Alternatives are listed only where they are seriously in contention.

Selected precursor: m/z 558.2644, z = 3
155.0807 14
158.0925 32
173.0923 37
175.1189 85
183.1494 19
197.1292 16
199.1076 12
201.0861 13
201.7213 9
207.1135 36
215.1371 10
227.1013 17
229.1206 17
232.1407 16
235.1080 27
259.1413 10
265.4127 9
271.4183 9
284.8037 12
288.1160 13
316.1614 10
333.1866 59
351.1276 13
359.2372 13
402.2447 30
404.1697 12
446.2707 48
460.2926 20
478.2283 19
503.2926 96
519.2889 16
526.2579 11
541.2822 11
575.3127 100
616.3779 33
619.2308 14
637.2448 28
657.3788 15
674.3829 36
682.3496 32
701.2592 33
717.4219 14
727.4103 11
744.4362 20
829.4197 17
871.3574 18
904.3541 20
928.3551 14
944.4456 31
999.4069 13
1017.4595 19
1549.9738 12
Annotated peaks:
y1+ +R 175.1189
y3+ +GT 333.1866
y4+ +L 446.2707
y5+ +E 575.3127
y6+ +V 674.3829
b2+ +AY 235.1080
b4+ +KD 478.2283
b7+ +YDD 871.3574
b8+ +Q 999.4069
y1-NH3+ 158.0925
y2-NH3+ 259.1413
y3-NH3+ 316.1614
a2+ 207.1135
Interpretation: AYKDYDDQVELGTR (99%)
Precursor mass error: -1.6 ppm
Share of listed intensity explained: 39%
Protein: VWA domain-containing protein (Rmet_0984, Q1LPQ6)
Position in protein: 169-182
Precursor neutral mass: 1671.771 Da
Stretches of unproven order: A1-Y2, K3-D4, Y5-D7, G12-T13
Apparently also in the isolation window: ATDFYTGVSR, charge 2, m/z 558.77; its peaks: b2+ 173.0923, y5+ 519.2889, y6+ 682.3496, y7+ 829.4197, y8+ 944.4456

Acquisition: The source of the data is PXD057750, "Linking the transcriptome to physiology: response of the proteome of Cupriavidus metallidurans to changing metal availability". Sample origin: Cupriavidus metallidurans CH34. Sample conditions: medium: Tris-buffered mineral salt medium with sodium gluconate. The proteins underwent trypsin digestion. Fragmentation: HCD; instrument: Orbitrap Exploris 480.